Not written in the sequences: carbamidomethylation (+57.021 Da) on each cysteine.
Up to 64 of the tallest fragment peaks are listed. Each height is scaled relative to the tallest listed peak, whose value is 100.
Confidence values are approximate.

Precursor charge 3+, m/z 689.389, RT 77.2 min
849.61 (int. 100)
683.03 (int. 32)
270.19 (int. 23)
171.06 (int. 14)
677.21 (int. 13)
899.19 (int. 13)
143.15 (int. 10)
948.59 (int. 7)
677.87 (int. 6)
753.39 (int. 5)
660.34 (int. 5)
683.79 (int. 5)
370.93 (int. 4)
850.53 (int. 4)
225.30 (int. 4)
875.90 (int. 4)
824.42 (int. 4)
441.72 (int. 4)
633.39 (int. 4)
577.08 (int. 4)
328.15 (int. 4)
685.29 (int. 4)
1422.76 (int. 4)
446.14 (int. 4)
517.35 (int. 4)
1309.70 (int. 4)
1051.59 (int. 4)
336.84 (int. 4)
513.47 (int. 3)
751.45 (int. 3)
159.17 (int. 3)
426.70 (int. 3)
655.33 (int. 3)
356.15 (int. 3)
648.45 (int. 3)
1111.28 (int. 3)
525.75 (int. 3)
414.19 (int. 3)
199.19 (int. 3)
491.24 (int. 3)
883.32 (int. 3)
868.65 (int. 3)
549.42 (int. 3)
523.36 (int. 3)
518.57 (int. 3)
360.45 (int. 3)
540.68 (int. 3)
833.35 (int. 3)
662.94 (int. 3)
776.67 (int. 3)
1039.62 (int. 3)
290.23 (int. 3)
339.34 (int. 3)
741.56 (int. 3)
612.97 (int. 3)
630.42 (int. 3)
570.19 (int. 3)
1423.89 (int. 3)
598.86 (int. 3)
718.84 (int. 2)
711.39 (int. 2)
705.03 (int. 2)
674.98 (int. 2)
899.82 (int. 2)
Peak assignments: y4 at 446.14; y5 +A at 517.35; y6 +I at 630.42; y14(2+) at 751.45; y16(2+) +PV at 849.61; y17(2+) +V at 899.19; y18(2+) +V at 948.59; b2 +GL at 171.06; b3 +V at 270.19; b14(2+) at 718.84; a2 at 143.15; prec-H2O(3+) at 683.03
Top candidate: GLVVPVVRDADDLSIAGIEK, probability 90%
Calculated mass: 2065.1419 Da; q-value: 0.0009; Precursor neutral mass: 2065.145 Da; Residues the ladder does not order: G1-L2, P5-V6, V7-S14, G17-K20

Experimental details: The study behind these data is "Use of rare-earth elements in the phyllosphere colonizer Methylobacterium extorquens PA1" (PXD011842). Source species: Methylorubrum extorquens PA1. Sample conditions: strain: PA1; material: bacterial cells; setting: in planta (Arabidopsis thaliana phyllosphere). The digesting enzyme was trypsin. MS/MS on Orbitrap Fusion, fragmentation by HCD. Low-resolution MS/MS; allow 0.5 m/z on fragment masses.